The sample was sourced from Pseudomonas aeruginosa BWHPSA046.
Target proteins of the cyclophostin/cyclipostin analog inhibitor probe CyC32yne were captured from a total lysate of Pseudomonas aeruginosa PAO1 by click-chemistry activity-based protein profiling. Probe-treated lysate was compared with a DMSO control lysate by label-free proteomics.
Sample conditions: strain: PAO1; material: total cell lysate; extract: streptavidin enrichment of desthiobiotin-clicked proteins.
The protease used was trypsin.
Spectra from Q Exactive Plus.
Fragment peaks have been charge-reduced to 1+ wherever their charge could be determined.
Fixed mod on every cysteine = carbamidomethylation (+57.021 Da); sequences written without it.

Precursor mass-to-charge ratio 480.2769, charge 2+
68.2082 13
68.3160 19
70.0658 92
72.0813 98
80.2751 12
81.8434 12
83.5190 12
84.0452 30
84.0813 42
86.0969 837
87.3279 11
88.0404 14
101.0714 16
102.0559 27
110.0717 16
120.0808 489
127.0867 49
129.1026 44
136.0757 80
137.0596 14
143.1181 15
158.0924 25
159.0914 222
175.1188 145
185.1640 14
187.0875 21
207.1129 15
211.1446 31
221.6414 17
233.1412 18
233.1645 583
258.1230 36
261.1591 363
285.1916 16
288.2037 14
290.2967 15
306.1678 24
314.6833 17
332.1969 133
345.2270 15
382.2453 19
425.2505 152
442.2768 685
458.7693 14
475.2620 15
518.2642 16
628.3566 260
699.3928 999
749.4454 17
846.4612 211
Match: LFAWPGLR
Confidence in the match: almost certain, 99%
Not ruled out: n/a
Mods: none; Molecular formula: C48H70N12O9; Theoretical neutral mass: 958.5389 Da; Error: +0.4 ppm; Explained intensity: 88%; Cleavages seen: 7 of 7; Protein match: UDP-N-acetylmuramoyl-L-alanyl-D-glutamate--2,6-diaminopimelate ligase (murE, Q59650); Taxon: Pseudomonas aeruginosa; Observed mass: 958.539 Da
Assignments: y6 699.39; imm(L/I) 86.10; y4 442.28; a2 233.16; imm(F) 120.08; b2 261.16; y5 628.36; imm(W) 159.09; y7 846.46; y4-17 425.25; y1 175.12; b3 332.20; imm(P) 70.07; internal AW 258.12; y1-17 158.09; y5-17(2+) 306.17; y5(2+) 314.68; y4(2+) 221.64; y3 345.23; y2 288.20